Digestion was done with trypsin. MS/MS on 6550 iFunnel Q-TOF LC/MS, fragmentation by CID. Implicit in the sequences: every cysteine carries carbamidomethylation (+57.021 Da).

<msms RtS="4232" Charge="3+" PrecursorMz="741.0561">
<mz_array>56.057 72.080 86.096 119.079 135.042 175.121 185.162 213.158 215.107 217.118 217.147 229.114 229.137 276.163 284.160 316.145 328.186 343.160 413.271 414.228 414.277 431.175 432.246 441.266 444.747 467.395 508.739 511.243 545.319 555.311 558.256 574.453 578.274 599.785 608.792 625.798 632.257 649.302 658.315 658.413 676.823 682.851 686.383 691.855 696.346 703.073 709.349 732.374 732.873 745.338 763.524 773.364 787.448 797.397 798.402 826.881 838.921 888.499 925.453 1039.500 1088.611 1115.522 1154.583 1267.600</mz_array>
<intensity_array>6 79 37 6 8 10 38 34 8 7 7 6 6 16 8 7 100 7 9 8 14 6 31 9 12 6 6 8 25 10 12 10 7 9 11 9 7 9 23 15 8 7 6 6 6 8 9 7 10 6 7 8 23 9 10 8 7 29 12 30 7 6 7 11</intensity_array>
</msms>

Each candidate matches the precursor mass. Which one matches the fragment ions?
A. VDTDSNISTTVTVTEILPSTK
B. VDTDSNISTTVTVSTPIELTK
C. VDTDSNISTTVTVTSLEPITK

Option A. Per candidate, the matched b and y ions number 12 for A, 8 for B and 9 for C.

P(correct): 99%
Matched peaks: 432.246 y_4; 545.319 y_5; 658.413 y_6; 787.448 y_7; 888.499 y_8; 444.747 y_8++; 1088.611 y_10; 215.107 b_2; 316.145 b_3; 431.175 b_4; 632.257 b_6; 745.338 b_7; 414.228 y_4-H2O; 686.383 y_13-H2O++; 1115.522 b_11-H2O; 72.080 imm(V); 86.096 imm(L/I)
Likely also present: VLDINGATCFLTR, charge 2, m/z 740.39; its peaks: 213.158 b_2; 276.163 y_2; 328.186 b_3; 441.266 b_4; 555.311 b_5; 696.346 y_5; 797.397 y_6; 925.453 y_8; 1039.500 y_9; 1267.600 y_11